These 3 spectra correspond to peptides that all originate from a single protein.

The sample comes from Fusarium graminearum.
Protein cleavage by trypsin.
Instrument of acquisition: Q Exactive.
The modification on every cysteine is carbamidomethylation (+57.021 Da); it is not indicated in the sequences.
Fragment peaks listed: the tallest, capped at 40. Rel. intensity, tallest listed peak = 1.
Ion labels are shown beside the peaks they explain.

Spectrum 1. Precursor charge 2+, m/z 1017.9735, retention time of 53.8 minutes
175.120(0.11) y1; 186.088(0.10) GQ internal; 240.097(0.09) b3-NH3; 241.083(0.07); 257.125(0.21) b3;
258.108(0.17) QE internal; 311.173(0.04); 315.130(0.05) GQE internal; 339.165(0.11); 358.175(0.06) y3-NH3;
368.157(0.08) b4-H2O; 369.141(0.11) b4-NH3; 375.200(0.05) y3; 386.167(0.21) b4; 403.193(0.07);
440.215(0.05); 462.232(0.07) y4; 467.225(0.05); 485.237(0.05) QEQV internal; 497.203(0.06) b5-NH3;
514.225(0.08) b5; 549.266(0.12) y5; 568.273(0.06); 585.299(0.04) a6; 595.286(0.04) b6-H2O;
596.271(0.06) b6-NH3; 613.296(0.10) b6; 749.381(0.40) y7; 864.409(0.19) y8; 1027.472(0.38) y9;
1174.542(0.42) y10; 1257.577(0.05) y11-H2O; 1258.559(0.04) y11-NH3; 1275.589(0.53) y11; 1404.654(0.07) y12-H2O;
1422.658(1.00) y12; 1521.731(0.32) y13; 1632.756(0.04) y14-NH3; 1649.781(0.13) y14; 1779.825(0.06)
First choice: AGQEQVFTFYDSLSSAER
Chance of being right: 0.99

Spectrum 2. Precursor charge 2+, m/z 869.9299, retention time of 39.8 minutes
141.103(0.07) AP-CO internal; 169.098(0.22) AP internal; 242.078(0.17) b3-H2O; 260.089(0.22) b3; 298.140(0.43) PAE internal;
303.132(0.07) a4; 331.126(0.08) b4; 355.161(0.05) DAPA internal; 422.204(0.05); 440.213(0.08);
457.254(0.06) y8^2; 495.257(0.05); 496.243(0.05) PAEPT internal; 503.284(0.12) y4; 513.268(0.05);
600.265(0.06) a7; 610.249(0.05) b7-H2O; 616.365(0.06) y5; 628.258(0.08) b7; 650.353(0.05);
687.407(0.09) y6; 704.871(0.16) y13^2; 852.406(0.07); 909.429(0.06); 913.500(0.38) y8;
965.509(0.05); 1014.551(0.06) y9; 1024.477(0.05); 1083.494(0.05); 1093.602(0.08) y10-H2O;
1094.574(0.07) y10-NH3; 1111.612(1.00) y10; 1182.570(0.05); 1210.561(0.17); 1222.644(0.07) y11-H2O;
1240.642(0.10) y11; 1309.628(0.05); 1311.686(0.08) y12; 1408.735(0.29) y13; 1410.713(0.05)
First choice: GSDAPAEPTPEALNELK
Chance of being right: 0.99

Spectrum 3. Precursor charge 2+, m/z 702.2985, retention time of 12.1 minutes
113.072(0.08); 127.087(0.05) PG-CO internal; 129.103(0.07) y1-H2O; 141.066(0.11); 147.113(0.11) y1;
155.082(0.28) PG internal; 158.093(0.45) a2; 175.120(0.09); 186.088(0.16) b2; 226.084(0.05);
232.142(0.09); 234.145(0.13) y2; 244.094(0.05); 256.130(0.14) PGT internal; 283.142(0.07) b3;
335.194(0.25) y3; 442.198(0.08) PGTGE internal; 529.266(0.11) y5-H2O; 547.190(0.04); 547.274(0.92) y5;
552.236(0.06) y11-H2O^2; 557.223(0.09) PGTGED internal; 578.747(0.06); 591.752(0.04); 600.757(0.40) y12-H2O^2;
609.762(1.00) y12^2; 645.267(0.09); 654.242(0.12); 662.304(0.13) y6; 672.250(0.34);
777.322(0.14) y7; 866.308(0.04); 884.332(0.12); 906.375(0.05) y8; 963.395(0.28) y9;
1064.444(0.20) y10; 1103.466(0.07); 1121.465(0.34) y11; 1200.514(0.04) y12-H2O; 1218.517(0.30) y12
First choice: NAPGTGEDDPDTSK
Chance of being right: 0.99

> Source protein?
UDP-N-acetylglucosamine diphosphorylase (FUG_LOCUS258035, A0A2H3HQG1, Gibberella zeae).

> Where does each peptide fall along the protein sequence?
GSDAPAEPTPEALNELK (13-29), AGQEQVFTFYDSLSSAER (35-52), NAPGTGEDDPDTSK (430-443).

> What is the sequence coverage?
Out of 500 residues, 49; that is 10%.